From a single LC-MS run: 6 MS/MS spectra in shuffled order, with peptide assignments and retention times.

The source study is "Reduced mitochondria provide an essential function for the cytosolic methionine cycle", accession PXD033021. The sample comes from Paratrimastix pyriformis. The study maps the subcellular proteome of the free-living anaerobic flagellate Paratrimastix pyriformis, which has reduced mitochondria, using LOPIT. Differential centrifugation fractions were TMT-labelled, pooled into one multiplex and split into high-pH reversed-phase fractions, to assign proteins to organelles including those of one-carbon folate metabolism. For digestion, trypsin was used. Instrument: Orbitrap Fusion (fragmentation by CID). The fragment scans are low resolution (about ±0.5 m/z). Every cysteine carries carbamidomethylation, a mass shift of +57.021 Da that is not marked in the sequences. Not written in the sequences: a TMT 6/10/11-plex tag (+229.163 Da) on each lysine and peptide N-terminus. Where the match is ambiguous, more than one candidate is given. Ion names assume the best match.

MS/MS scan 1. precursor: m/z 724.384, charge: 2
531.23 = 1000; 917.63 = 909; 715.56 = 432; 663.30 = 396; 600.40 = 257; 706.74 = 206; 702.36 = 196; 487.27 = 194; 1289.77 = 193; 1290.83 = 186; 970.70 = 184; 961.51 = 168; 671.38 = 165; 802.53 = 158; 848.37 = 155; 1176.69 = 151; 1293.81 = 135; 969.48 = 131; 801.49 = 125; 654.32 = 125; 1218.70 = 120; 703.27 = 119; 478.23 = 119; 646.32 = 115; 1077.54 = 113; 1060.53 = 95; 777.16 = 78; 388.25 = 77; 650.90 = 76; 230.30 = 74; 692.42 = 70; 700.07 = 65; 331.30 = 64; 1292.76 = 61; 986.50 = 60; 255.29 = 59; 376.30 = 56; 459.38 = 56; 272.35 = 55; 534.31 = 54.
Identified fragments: {"272.35": "y2", "531.23": "y4", "646.32": "y5", "848.37": "y7", "961.51": "y8", "1060.53": "y9", "388.25": "b2", "487.27": "b3", "600.40": "b4", "671.38": "b5", "802.53": "b6", "917.63": "b7", "1077.54": "b8", "1176.69": "b9", "255.29": "y2-NH3", "459.38": "a3", "715.56": "p-H2O++"}
Top hit: GTVIAMDCVPR, probability 0.99
RT (min): 89.3

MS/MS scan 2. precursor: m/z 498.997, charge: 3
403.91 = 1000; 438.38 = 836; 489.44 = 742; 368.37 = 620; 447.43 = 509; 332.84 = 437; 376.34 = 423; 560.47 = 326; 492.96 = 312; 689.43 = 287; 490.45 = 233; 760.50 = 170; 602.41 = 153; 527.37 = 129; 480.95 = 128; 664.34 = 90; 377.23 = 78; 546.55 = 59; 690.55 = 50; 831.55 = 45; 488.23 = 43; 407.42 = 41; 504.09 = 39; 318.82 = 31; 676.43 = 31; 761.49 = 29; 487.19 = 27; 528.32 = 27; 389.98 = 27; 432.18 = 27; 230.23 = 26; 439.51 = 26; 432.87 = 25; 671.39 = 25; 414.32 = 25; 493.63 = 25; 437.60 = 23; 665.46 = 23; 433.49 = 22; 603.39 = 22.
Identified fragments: {"376.34": "y1", "489.44": "y2", "602.41": "y3", "689.43": "y4", "760.50": "y5", "831.55": "y6", "414.32": "b2", "527.37": "b3", "664.34": "b4", "332.84": "b4++", "368.37": "b5++", "403.91": "b6++", "447.43": "b7++", "560.47": "b9++", "671.39": "y4-H2O", "438.38": "b7-H2O++", "492.96": "p-H2O+++", "377.23": "y1 M+1", "490.45": "y2 M+1", "528.32": "b3 M+1", "603.39": "y3 M+1", "665.46": "b4 M+1", "690.55": "y4 M+1", "761.49": "y5 M+1"}
Top hit: AILHAASLLK, probability 0.99
RT (min): 99.1

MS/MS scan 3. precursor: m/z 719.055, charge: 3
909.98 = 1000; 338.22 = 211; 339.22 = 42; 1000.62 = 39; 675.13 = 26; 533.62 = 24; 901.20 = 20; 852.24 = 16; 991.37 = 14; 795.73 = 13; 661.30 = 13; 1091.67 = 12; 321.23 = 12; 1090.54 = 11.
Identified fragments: {"338.22": "y2", "1090.54": "y10", "533.62": "b7++", "675.13": "b10++", "909.98": "b15++"}
Top hit: ANVFFTRPGELAGLDYR, probability 0.99
RT (min): 116.7

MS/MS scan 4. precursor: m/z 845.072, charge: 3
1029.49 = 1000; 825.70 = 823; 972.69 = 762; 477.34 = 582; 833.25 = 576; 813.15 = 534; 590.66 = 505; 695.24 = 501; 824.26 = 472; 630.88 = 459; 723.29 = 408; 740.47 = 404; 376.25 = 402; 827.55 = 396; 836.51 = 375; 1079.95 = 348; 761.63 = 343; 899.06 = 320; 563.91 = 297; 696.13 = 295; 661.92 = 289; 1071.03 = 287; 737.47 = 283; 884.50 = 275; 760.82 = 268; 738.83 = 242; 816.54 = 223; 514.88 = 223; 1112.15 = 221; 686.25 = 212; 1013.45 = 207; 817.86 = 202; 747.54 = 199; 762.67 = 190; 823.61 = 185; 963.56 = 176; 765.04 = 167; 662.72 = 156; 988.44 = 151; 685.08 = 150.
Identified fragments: {"376.25": "y1", "477.34": "y2", "737.47": "y4", "884.50": "y5", "1013.45": "y6", "630.88": "b9++", "760.82": "b11++", "825.70": "b12++", "899.06": "b13++", "972.69": "b14++", "1079.95": "b16++", "816.54": "b12-H2O++", "963.56": "b14-H2O++", "695.24": "b10++ or y9++"}
Top hit: QYDGDHTVDEMEM[Oxidation]FLTK, probability 0.98
RT (min): 126.3

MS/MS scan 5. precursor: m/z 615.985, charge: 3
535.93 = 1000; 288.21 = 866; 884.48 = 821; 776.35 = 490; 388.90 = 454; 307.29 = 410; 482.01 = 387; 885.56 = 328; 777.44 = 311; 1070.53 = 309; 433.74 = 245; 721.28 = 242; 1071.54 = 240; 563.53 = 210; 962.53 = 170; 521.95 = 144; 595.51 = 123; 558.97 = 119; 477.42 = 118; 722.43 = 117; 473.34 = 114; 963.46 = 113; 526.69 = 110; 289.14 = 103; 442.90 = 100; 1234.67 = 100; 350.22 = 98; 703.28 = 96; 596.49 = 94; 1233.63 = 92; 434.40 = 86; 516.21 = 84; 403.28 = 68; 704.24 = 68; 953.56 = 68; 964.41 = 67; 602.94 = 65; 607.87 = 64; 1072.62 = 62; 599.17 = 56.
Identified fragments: {"288.21": "y2", "403.28": "y3", "516.21": "y4", "307.29": "y5++", "776.35": "y6", "388.90": "y6++", "962.53": "y7", "482.01": "y7++", "563.53": "y8++", "473.34": "b2", "721.28": "b4", "884.48": "b5", "442.90": "b5++", "1070.53": "b6", "535.93": "b6++", "1233.63": "b7", "703.28": "b4-H2O", "526.69": "b6-H2O++", "777.44": "y6 M+1", "885.56": "b5 M+1", "963.46": "y7 M+1", "1071.54": "b6 M+1"}
Top hit: NEFTYWYPLDLR, probability 0.99
RT (min): 143.3

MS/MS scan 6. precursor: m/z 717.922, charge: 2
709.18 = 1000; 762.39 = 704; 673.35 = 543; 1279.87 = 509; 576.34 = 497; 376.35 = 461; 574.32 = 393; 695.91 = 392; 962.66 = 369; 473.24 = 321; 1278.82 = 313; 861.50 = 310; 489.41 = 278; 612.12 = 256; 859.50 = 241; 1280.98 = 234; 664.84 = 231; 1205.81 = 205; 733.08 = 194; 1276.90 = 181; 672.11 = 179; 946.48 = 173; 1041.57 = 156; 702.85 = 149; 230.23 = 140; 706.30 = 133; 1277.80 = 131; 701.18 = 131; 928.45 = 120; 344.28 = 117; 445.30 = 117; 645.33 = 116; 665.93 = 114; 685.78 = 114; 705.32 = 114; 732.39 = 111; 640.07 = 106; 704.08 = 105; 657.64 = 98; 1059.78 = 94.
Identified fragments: {"376.35": "y1", "489.41": "y2", "576.34": "y3", "762.39": "y4", "861.50": "y5", "962.66": "y6", "344.28": "b1", "473.24": "b2", "574.32": "b3", "673.35": "b4", "859.50": "b5", "946.48": "b6", "928.45": "b6-H2O", "1041.57": "b7-H2O", "445.30": "a2", "645.33": "a4", "709.18": "p-H2O++"}
Top hit: NETVWSLK, probability 0.99
RT (min): 98.5